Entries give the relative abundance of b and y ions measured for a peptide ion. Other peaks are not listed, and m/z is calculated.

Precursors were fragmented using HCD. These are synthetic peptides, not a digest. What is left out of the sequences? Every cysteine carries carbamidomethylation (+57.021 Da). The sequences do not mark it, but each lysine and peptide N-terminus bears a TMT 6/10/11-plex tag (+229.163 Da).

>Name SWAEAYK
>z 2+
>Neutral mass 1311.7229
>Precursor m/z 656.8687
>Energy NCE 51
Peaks
317.202 : 100 "b1"
376.276 : 26 "y1"
503.282 : 46 "b2"
539.339 : 12 "y2"
574.319 : 33 "b3"
610.376 : 7 "y3"
703.361 : 29 "b4"
739.419 : 3 "y4"
774.398 : 3 "b5"
810.456 : 2 "y5"
$$$$

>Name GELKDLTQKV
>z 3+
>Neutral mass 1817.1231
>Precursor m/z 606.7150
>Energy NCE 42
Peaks
118.086 : 3 "y1"
287.192 : 11 "b1"
416.234 : 35 "b2"
443.792 : 10 "b4^2"
475.344 : 25 "y2"
501.305 : 100 "b5^2"
529.318 : 15 "b3"
557.847 : 18 "b6^2"
603.403 : 20 "y3"
608.371 : 15 "b7^2"
645.413 : 3 "y7^2"
672.400 : 14 "b8^2"
701.955 : 10 "y8^2"
704.450 : 20 "y4"
766.477 : 3 "y9^2"
817.534 : 29 "y5"
932.561 : 11 "y6"
1001.603 : 11 "b5"
1114.687 : 4 "b6"
1343.793 : 4 "b8"
$$$$

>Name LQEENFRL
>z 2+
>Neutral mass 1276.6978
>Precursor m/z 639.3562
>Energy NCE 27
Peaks
132.102 : 4 "y1"
288.203 : 6 "y2"
343.254 : 36 "b1"
435.271 : 7 "y3"
471.313 : 14 "b2"
549.314 : 33 "y4"
573.809 : 100 "b7^2"
600.355 : 36 "b3"
678.357 : 30 "y5"
729.398 : 35 "b4"
807.400 : 7 "y6"
843.441 : 18 "b5"
935.458 : 24 "y7"
990.509 : 12 "b6"
$$$$

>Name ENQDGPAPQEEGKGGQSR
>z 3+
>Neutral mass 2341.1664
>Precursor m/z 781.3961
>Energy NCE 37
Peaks
175.119 : 15 "y1"
262.151 : 5 "y2"
359.213 : 23 "b1"
390.210 : 2 "y3"
431.259 : 2 "y6^2"
447.231 : 4 "y4"
459.770 : 28 "y7^2"
473.256 : 12 "b2"
504.252 : 11 "y5"
524.291 : 18 "y8^2"
588.812 : 5 "y9^2"
601.314 : 11 "b3"
652.841 : 1 "y10^2"
701.368 : 48 "y11^2"
716.341 : 97 "b4"
736.886 : 3 "y12^2"
773.363 : 40 "b5"
785.413 : 10 "y13^2"
813.924 : 100 "y14^2"
861.510 : 1 "y6"
870.415 : 4 "b6"
871.437 : 5 "y15^2"
918.532 : 7 "y7"
935.466 : 2 "y16^2"
941.453 : 24 "b7"
948.479 : 1 "b14^2"
976.989 : 1 "b15^2"
992.488 : 6 "y17^2"
1047.574 : 3 "y8"
1084.535 : 8 "b17^2"
1166.564 : 1 "b9"
1176.617 : 3 "y9"
1295.607 : 1 "b10"
1304.676 : 2 "y10"
1401.728 : 7 "y11"
1424.649 : 1 "b11"
1472.766 : 3 "y12"
$$$$

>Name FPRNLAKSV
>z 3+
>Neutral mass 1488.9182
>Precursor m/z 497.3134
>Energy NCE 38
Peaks
118.086 : 5 "y1"
205.118 : 19 "y2"
315.700 : 54 "b3^2"
372.721 : 22 "b4^2"
377.239 : 100 "b1"
464.782 : 9 "b6^2"
474.291 : 4 "b2"
508.824 : 3 "y7^2"
557.351 : 62 "y8^2"
562.376 : 68 "y3"
630.393 : 7 "b3"
633.413 : 75 "y4"
643.411 : 7 "b7^2"
746.497 : 21 "y5"
860.540 : 21 "y6"
928.557 : 9 "b6"
$$$$

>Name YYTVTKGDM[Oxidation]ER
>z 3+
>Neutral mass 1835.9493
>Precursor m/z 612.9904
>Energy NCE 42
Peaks
175.119 : 100 "y1"
304.162 : 24 "y2"
393.234 : 60 "b1"
451.197 : 11 "y3"
556.297 : 37 "b2"
607.863 : 15 "b6^2"
636.374 : 10 "b7^2"
641.337 : 2 "y9^2"
657.345 : 40 "b3"
693.887 : 70 "b8^2"
756.413 : 18 "b4"
767.405 : 2 "b9^2"
857.461 : 10 "b5"
$$$$

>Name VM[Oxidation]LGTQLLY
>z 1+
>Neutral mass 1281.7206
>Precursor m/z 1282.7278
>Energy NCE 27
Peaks
329.239 : 9 "b1"
476.274 : 11 "b2"
536.308 : 1 "y4"
589.358 : 16 "b3"
646.380 : 9 "b4"
747.427 : 15 "b5"
807.461 : 2 "y7"
875.486 : 37 "b6"
954.496 : 7 "y8"
988.570 : 70 "b7"
1101.654 : 100 "b8"
$$$$

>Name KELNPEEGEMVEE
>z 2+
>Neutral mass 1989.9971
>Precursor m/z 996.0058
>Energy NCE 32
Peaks
277.103 : 2 "y2"
376.171 : 1 "y3"
585.350 : 17 "b6^2"
587.428 : 5 "b1"
649.871 : 23 "b7^2"
678.382 : 15 "b8^2"
716.471 : 5 "b2"
742.904 : 100 "b9^2"
808.424 : 50 "b10^2"
829.555 : 5 "b3"
857.958 : 19 "b11^2"
922.479 : 12 "b12^2"
943.598 : 21 "b4"
1048.414 : 2 "y9"
1169.693 : 3 "b6"
1298.736 : 3 "b7"
1355.757 : 3 "b8"
1484.800 : 5 "b9"
1615.840 : 2 "b10"
$$$$

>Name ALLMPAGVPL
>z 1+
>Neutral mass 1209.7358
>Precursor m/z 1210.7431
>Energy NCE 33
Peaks
229.155 : 9 "y2"
301.207 : 15 "b1"
414.291 : 37 "b2"
527.375 : 96 "b3"
553.334 : 5 "y6"
658.416 : 100 "b4"
755.469 : 3 "b5"
826.506 : 13 "b6"
883.527 : 45 "b7"
982.596 : 39 "b8"
1079.648 : 2 "b9"
$$$$

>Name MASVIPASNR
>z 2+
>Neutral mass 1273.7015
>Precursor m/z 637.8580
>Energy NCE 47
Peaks
175.119 : 100 "y1"
289.162 : 10 "y2"
361.211 : 41 "b1"
376.194 : 7 "y3"
432.248 : 32 "b2"
447.231 : 4 "y4"
519.280 : 87 "b3"
544.284 : 27 "y5"
618.348 : 47 "b4"
657.368 : 6 "y6"
731.432 : 15 "b5"
756.436 : 3 "y7"
843.468 : 3 "y8"
914.505 : 7 "y9"
$$$$